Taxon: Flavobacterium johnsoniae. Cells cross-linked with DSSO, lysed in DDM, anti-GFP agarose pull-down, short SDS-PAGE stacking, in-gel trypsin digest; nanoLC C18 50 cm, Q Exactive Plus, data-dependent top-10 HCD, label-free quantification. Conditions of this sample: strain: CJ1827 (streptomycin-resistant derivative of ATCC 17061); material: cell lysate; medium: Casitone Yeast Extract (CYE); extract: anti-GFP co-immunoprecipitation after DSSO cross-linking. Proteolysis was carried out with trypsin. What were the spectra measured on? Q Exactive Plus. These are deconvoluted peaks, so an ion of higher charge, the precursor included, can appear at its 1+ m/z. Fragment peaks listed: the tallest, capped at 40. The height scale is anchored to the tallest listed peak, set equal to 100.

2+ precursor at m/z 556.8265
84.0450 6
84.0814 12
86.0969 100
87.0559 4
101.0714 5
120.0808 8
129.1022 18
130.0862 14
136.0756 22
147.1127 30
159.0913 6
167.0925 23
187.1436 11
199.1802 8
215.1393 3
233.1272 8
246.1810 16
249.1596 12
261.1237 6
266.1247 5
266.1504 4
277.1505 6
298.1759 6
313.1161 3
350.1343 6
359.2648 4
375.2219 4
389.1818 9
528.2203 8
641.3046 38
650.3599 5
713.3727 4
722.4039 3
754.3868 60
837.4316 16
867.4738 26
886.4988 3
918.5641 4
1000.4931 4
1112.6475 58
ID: (+57.02)-HADFLILVK [fair] / H(+57.02)ADFLILVK [speculative]
These differ only in where the modification sits.
Precursor neutral mass: 1111.638 Da
Ions assigned for the first candidate:
86.0969,imm L/I
754.3868,b6
1112.6475,precursor
641.3046,b5
147.1127,y1
867.4738,b7
167.0925,a1
129.1022,y1-H2O
246.1810,y2
130.0862,y1-NH3
84.0814,imm K-NH3
120.0808,imm F
528.2203,b4
266.1247,b2
359.2648,y3
918.5641,y8